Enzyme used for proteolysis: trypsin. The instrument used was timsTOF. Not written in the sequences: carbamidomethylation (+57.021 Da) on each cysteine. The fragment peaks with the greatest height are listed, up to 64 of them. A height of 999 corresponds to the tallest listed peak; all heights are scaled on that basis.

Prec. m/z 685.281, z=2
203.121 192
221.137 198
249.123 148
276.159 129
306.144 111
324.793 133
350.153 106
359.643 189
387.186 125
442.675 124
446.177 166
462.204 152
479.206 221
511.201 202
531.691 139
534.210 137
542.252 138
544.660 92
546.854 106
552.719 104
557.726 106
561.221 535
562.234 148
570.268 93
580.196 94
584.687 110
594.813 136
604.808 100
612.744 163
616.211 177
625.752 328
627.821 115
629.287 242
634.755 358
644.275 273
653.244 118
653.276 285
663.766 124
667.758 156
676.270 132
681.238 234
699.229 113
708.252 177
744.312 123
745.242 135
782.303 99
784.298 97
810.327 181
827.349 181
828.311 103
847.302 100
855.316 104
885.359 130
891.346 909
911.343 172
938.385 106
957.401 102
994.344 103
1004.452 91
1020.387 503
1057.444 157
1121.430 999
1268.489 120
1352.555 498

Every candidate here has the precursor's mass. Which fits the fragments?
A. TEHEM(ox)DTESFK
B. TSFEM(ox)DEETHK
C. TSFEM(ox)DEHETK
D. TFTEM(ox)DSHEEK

Select D (TFTEM(ox)DSHEEK).

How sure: 99%
Explained peaks: 276.159 is y2; 542.252 is y4; 629.287 is y5; 744.312 is y6; 891.346 is y7; 446.177 is y7^2+; 1020.387 is y8; 1121.430 is y9; 561.221 is y9^2+; 1268.489 is y10; 634.755 is y10^2+; 249.123 is b2; 479.206 is b4; 828.311 is b7; 387.186 is y3-H2O; 306.144 is y5-H2O^2+; 827.349 is y7-CH4SO; 1057.444 is y9-CH4SO; 625.752 is y10-H2O^2+; 653.276 is precursor-CH4SO^2+; 676.270 is precursor-H2O^2+